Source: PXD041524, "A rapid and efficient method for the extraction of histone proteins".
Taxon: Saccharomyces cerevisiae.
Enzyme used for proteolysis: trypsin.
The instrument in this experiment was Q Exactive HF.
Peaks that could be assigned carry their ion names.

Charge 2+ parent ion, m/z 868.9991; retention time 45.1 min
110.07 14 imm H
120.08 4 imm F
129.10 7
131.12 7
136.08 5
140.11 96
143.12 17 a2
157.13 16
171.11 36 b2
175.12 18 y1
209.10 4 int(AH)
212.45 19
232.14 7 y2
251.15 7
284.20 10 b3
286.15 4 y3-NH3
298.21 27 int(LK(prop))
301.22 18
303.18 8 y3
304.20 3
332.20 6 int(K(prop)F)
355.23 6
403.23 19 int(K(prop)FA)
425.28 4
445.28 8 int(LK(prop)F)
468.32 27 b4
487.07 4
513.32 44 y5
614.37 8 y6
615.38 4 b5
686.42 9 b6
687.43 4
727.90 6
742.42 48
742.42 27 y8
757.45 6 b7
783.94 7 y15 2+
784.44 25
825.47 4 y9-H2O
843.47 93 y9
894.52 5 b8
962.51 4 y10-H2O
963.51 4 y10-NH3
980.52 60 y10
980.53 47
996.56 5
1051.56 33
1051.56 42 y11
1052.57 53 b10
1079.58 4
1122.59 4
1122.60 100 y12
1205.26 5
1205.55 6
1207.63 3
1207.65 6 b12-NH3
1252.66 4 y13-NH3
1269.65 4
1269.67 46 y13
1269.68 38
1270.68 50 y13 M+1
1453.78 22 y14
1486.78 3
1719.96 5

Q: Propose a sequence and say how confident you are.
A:
1. AVLK(prop)FAAHTGATPIAGR: 0.90